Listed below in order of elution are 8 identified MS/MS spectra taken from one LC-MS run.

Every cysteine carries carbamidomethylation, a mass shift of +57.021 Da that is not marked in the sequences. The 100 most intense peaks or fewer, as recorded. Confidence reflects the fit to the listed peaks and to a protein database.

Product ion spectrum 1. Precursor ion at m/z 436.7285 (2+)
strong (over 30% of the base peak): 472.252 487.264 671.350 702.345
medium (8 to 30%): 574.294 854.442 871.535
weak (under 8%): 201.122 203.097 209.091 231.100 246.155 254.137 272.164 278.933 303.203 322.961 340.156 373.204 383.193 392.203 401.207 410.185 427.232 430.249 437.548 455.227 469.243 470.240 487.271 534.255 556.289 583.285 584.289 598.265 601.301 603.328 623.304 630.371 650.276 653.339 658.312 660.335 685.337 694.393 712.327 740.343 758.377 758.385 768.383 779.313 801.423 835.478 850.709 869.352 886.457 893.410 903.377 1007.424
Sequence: AVTEPEAR
Match confidence: high, 98%
Ions assigned: 246.155 (y2), 472.252 (y4), 601.301 (y5), 702.345 (y6), 801.423 (y7), 272.164 (b3), 401.207 (b4), 455.227 (y4-NH3), 583.285 (y5-H2O), 392.203 (y7-H2O++), 383.193 (b4-H2O)

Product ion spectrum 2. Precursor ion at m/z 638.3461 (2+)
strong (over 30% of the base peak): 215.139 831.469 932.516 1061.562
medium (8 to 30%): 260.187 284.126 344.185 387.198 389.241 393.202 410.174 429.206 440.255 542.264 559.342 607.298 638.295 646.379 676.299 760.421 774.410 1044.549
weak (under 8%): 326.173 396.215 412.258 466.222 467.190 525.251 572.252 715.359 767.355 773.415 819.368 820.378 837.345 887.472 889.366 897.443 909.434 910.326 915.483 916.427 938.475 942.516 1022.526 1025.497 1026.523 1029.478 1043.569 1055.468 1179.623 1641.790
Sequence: TLETANSGLELK
Match confidence: high, 99%
Ions assigned: 389.241 (y3), 559.342 (y5), 646.379 (y6), 760.421 (y7), 831.469 (y8), 932.516 (y9), 1061.562 (y10), 215.139 (b2), 344.185 (b3), 915.483 (y9-NH3), 326.173 (b3-H2O)

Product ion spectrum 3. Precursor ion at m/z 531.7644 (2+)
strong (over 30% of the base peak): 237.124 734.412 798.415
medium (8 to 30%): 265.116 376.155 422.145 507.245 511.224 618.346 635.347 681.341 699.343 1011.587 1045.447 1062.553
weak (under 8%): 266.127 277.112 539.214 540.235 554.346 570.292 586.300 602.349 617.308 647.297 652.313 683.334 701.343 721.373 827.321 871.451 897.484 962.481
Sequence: TYVEM(ox)YLK
Match confidence: fairly high, 90%
Ions assigned: 570.292 (y4), 699.343 (y5), 798.415 (y6), 265.116 (b2), 681.341 (y5-H2O), 734.412 (y6-CH4SO), 237.124 (a2), 376.155 (internal VEM(ox)), 539.214 (internal YVEM(ox))

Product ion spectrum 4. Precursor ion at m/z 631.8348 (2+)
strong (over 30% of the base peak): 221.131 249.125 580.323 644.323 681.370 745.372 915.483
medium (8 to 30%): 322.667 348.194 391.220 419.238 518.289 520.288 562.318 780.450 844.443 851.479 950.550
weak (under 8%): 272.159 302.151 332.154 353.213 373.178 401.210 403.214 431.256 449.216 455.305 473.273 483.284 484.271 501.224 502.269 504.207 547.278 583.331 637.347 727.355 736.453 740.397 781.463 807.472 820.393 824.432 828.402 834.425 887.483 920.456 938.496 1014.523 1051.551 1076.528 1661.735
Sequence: TFVAVTPPGM(ox)AR
Match confidence: fairly high, 90%
Ions assigned: 547.278 (y5), 644.323 (y6), 322.667 (y6++), 745.372 (y7), 844.443 (y8), 915.483 (y9), 249.125 (b2), 348.194 (b3), 419.238 (b4), 580.323 (y6-CH4SO), 681.370 (y7-CH4SO), 727.355 (y7-H2O), 851.479 (y9-CH4SO), 950.550 (y10-CH4SO), 221.131 (a2)

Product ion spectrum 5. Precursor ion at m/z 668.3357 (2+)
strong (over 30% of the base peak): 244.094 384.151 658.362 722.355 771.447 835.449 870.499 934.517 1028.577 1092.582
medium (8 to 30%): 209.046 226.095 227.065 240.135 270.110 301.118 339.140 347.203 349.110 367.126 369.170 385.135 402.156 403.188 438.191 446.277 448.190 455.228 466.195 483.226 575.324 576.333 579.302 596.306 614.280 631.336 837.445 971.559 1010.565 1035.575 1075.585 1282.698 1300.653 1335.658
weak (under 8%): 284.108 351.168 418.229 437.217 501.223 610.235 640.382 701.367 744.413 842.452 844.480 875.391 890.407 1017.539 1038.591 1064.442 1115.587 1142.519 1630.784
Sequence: DQGTVIM(ox)EVTAR
Match confidence: high, 99%
Ions assigned: 347.203 (y3), 446.277 (y4), 575.324 (y5), 722.355 (y6), 835.449 (y7), 418.229 (y7++), 934.517 (y8), 1035.575 (y9), 1092.582 (y10), 244.094 (b2), 301.118 (b3), 402.156 (b4), 501.223 (b5), 890.407 (b8), 658.362 (y6-CH4SO), 771.447 (y7-CH4SO), 971.559 (y9-CH4SO), 1017.539 (y9-H2O), 227.065 (b2-NH3), 384.151 (b4-H2O), 385.135 (b4-NH3), 483.226 (b5-H2O), 596.306 (b6-H2O)

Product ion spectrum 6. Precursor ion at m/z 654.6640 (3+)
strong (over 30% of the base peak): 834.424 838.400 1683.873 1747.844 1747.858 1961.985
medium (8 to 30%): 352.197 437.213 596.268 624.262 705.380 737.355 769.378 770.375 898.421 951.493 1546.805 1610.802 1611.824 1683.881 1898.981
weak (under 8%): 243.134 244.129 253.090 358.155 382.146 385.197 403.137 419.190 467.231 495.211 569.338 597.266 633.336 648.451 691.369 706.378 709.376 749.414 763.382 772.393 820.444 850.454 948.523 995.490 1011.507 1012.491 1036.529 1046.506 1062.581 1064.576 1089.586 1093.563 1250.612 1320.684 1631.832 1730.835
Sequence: TLHDELEIIEGM(ox)KFDR
Match confidence: high, 99%
Ions assigned: 437.213 (y3), 769.378 (y6), 385.197 (y6++), 898.421 (y7), 1011.507 (y8), 1610.802 (y13), 1747.844 (y14), 352.197 (b3), 467.231 (b4), 596.268 (b5), 838.400 (b7), 951.493 (b8), 1064.576 (b9), 1250.612 (b11), 763.382 (b13++), 834.424 (y7-CH4SO), 1730.835 (y14-NH3), 633.336 (p-CH4SO+++), 1961.985 (p), 597.266 (b5 13C)

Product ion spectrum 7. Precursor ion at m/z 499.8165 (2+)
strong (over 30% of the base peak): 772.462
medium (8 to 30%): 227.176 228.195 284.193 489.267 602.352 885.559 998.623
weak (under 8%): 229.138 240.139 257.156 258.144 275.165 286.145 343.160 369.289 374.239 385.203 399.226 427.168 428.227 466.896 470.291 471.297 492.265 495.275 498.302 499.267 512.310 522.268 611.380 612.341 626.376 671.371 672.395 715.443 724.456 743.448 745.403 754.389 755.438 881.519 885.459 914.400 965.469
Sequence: LLGIIDVQK
Match confidence: high, 99%
Ions assigned: 374.239 (y3), 489.267 (y4), 602.352 (y5), 715.443 (y6), 772.462 (y7), 885.559 (y8), 227.176 (b2), 284.193 (b3), 724.456 (b7), 258.144 (y2-NH3), 755.438 (y7-NH3), 998.623 (p), 343.160 (internal DVQ), 399.226 (internal GIID)

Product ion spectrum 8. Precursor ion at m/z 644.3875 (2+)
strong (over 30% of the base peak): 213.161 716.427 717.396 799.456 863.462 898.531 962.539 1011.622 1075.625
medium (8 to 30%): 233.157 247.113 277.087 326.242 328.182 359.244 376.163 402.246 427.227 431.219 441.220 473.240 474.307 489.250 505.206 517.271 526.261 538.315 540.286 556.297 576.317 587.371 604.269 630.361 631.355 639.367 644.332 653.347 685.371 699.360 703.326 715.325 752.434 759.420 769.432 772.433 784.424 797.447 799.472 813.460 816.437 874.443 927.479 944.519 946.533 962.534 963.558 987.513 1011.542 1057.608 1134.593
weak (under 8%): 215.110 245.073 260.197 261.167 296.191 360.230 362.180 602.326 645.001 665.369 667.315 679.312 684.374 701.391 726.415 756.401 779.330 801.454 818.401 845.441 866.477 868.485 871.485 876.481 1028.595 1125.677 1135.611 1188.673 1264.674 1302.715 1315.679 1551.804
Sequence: VIIVM(ox)ELDVLK
Match confidence: high, 99%
Ions assigned: 260.197 (y2), 587.371 (y5), 716.427 (y6), 863.462 (y7), 962.534 (y8), 1075.625 (y9), 538.315 (y9++), 1188.673 (y10), 213.161 (b2), 326.242 (b3), 701.391 (b6), 799.456 (y7-CH4SO), 845.441 (y7-H2O), 898.531 (y8-CH4SO), 944.519 (y8-H2O), 1057.608 (y9-H2O)

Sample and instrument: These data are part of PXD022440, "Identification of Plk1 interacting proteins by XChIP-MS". Sampled organism(s): Xenopus laevis. The study asks which chromatin-bound and nuclear proteins interact with Polo-like kinase 1 during unperturbed DNA replication in Xenopus egg extracts. Sperm nuclei replicated in extract for 15 or 60 minutes were cross-linked, their chromatin was sheared, and it was immunoprecipitated with anti-Plk1 or pre-immune control serum before shotgun proteomics. Sample conditions: material: chromatin immunoprecipitate from sperm nuclei replicated in egg extract; extract: formaldehyde cross-linked chromatin immunoprecipitation, in-gel tryptic digest. enzyme=trypsin. Instrument | TripleTOF 4600.